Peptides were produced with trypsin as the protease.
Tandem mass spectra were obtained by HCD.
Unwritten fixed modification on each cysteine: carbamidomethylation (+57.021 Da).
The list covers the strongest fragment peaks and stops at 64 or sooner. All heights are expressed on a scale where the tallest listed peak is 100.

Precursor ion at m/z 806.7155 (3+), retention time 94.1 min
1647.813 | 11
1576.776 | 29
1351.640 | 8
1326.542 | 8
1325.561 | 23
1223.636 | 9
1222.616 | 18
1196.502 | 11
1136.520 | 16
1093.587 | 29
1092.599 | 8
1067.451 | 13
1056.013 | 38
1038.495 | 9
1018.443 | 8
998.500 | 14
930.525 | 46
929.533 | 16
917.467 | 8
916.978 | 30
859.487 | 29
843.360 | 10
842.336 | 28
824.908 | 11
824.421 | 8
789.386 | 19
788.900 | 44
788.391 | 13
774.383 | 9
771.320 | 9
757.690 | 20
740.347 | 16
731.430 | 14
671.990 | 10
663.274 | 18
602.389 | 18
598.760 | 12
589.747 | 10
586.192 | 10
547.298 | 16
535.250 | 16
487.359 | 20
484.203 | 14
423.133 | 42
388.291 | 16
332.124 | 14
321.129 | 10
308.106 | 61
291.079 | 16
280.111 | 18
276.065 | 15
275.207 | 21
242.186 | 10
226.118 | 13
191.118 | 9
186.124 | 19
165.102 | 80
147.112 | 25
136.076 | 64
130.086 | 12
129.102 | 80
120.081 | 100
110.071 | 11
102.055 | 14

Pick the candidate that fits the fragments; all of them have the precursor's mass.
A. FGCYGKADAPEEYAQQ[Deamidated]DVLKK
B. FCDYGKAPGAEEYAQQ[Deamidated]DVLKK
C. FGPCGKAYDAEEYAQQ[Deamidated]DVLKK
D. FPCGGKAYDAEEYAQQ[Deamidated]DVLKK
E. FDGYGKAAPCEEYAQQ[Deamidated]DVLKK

B
Matched b and y ions by option: 18 for A, 29 for B, 17 for C, 17 for D and 17 for E.

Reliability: 0.95
Matched peaks:
102.055 Imm-E
120.081 Imm-F
129.102 y(1)-H2O
130.086 y(1)-NH3
136.076 Imm-Y
147.112 y(1)
186.124 int. GK
226.118 int. APG
242.186 int. LK
275.207 y(2)
276.065 int. CD
280.111 a(2)
308.106 b(2)
388.291 y(3)
423.133 b(3)
484.203 int. PGAEE
487.359 y(4)
547.298 y(9)(2+)
586.192 b(4)
589.747 b(11)-H2O(2+)
598.760 b(11)(2+)
602.389 y(5)
663.274 b(12)(2+)
731.430 y(6)
757.690 y(20)(3+)
771.320 b(6)
788.900 y(14)(2+)
824.421 y(15)(2+)
842.336 b(7)
859.487 y(7)
916.978 y(17)(2+)
930.525 y(8)
998.500 y(18)(2+)
1056.013 y(19)(2+)
1067.451 b(10)
1093.587 y(9)
1136.520 b(20)(2+)
1196.502 b(11)
1222.616 y(10)
1325.561 b(12)
1576.776 y(14)
1647.813 y(15)